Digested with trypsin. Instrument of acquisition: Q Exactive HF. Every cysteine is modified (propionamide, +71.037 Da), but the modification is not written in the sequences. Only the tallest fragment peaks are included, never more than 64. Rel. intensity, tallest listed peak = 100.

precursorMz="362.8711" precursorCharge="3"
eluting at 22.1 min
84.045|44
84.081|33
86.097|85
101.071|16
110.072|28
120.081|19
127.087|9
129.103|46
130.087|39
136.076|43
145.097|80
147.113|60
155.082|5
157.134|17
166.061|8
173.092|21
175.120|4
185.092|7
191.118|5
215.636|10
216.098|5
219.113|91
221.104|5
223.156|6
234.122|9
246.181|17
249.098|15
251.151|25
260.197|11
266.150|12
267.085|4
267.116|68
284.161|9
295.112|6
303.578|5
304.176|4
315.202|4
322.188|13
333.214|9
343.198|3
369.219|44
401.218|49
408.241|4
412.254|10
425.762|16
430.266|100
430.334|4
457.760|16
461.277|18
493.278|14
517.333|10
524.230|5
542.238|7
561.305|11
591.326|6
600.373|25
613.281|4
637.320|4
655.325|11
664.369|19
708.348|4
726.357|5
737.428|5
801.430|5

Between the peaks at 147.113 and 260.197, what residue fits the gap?
Measured gap 113.084 versus residue mass 113.084: a match to leucine or isoleucine (L/I).

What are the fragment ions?
147.113 (y1 +K); 260.197 (y2 +I); 517.333 (y5 +GSL); 664.369 (y6 +M(+15.99)); 801.430 (y7 +H); 401.218 (y7^2); 457.760 (y8^2 +L); 493.278 (y9^2 +A); 173.092 (b2 +TA); 129.103 (y1-H2O); 130.087 (y1-NH3); 600.373 (y6-CH4SO); 737.428 (y7-CH4SO); 369.219 (y7-CH4SO^2); 425.762 (y8-CH4SO^2); 461.277 (y9-CH4SO^2); 155.082 (b2-H2O); 145.097 (a2); 322.188 (internal ALH); 84.081 (Imm-K-NH3); 86.097 (Imm-L/I); 110.072 (Imm-H)

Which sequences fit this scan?
1) TALHM(+15.99)GSLIK (secure)

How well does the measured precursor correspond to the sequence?
With a calculated m/z of 362.8707, the error comes to +1.1 ppm.

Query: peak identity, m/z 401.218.
mz=401.218; ion=y7^2; description=the last 7 residues (HMGSLIK), charge 2+